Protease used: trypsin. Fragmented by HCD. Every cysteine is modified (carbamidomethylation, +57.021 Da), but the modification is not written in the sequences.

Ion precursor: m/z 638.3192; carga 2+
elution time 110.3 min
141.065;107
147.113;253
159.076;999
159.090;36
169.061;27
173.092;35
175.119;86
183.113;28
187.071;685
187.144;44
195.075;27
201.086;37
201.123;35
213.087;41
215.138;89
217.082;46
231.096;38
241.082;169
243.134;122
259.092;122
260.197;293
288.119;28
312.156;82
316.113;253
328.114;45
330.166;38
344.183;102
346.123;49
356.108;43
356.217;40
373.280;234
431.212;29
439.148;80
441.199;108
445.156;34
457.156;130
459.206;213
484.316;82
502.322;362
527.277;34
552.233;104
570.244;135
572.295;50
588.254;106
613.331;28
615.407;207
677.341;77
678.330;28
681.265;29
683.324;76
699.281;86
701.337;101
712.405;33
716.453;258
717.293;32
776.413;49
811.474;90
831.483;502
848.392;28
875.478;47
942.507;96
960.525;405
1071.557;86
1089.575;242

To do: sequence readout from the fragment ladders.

The uncharged mass of the precursor at m/z 638.3192 (2+) is 1274.624 Da.

The y series goes from the C-terminus, and its starting value is water plus a proton (19.018):
y1 147.113: +128.095 = K
y2 260.197: +113.084 = L/I
y3 373.280: +113.083 = L/I
y4 502.322: +129.042 = E
y5 615.407: +113.085 = L/I
y6 716.453: +101.046 = T
y7 831.483: +115.030 = D
y8 960.525: +129.042 = E
y9 1089.575: +129.050 = E
Taking the last y ion from MH+ leaves 186.06 = possibly A + D, or E + G

b ladder, starting at 1.007 for a proton, read from the N-terminus:
b? 187.071: +186.064 = possibly W, or A + D, or E + G
b? 316.113: +129.042 = E
b? 445.156: +129.043 = E

So far the sequence reads <186.064>EEDTLELLK, with masses in place of the unread parts. Each L may be isoleucine.

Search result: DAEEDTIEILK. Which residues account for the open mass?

DA weighs 186.064, for the gap of 186.064.
Total: 1274.624 Da calculated, 1274.624 Da from the precursor.

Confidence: high, 99%
Annotation:
y1	147.113
y2	260.197
y3	373.280
y4	502.322
y5	615.407
y6	716.453
y7	831.483
y8	960.525
y9	1089.575
b2	187.071
b3	316.113
b4	445.156
y4-18	484.316
y8-18	942.507
y9-18	1071.557
y10-17^2	572.295
b2-18	169.061
a2	159.076
a3	288.119
internal AE-28	173.092
internal TI-28	187.144
internal AE	201.086
internal TI	215.138
internal DT	217.082
internal EE-28	231.096
internal EE-18	241.082
internal IE	243.134
internal EE	259.092
internal DTI-18	312.156
internal EDT-18	328.114
internal DTI	330.166
internal TIE	344.183
internal EDT	346.123
internal IEI	356.217
internal EDTI	459.206